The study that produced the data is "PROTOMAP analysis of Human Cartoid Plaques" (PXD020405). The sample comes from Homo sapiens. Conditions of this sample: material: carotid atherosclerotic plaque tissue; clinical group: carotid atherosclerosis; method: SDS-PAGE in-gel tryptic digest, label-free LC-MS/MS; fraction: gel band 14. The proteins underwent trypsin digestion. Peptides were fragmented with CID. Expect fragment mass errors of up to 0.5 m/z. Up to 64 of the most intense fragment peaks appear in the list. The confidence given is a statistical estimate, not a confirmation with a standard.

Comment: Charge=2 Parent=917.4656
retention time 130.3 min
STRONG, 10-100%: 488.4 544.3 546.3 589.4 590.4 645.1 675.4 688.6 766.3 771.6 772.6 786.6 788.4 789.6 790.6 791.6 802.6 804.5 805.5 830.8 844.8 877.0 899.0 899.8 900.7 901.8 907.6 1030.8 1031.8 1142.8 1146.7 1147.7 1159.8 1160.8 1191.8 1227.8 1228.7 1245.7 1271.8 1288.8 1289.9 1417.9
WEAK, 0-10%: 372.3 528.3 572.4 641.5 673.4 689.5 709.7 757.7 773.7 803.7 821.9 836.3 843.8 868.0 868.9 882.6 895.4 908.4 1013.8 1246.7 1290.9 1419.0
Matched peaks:
y4 488.4
y5 589.4
y6 688.6
y7 789.6
y9 1030.8
y10 1159.8
y11 1288.8
y11^2+ 645.1
y12 1417.9
y12^2+ 709.7
y13^2+ 766.3
y14^2+ 830.8
b5 546.3
b6 675.4
b7 804.5
b10 1146.7
b11 1245.7
y7-18 771.6
y7-17 772.6
y10-17 1142.8
y11-17 1271.8
b5-18 528.3
b11-18 1227.8
y5 isotope 590.4
y6 isotope 689.5
y7-17 isotope 773.7
y7 isotope 790.6
b7 isotope 805.5
y9 isotope 1031.8
b10 isotope 1147.7
y10 isotope 1160.8
b11 isotope 1246.7
y11 isotope 1289.9
y12 isotope 1419.0
Call: CAELEEELKTVTNNLK
Certainty: very strong, 99%
Modifications: none | Chemical formula: C77H132N20O29S | Calculated monoisotopic mass: 1832.9190 Da | Mass error: -1.3 ppm | From protein: Tropomyosin alpha-1 chain (TPM1, P09493) | Location: 190-205 | Precursor neutral mass: 1832.917 Da